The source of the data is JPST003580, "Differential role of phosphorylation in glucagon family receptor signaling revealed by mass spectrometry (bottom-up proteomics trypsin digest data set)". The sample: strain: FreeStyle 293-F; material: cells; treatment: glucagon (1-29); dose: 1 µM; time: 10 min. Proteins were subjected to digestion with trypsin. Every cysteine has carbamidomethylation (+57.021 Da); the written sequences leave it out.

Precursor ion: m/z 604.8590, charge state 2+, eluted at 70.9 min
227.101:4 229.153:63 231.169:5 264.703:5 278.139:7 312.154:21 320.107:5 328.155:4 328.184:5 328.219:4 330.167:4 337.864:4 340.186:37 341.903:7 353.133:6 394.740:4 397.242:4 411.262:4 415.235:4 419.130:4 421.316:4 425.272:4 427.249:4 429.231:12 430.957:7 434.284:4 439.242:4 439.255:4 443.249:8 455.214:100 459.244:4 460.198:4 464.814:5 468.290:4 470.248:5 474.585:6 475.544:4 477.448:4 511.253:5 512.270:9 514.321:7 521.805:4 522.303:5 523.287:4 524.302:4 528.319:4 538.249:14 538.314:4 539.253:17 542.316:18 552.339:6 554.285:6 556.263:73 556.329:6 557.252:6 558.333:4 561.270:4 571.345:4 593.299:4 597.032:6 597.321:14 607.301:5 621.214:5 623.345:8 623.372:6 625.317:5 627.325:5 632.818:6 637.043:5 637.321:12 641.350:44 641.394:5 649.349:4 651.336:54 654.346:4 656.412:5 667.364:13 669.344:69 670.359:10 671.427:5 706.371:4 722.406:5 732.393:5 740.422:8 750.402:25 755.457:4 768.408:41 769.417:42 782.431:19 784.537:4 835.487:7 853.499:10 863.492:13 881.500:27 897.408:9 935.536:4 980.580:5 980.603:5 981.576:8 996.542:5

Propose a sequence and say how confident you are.
LVPELDTIVPL
Assignment confidence: 0.99

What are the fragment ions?
229.153  y2
768.408  b7
881.500  b8
750.402  b7-H2O
667.364  b6
863.492  b8-H2O
853.499  a8
740.422  a7
552.339  b5
980.580  b9
996.542  y9
411.262  a4
328.219  y3
439.255  b4
649.349  b6-H2O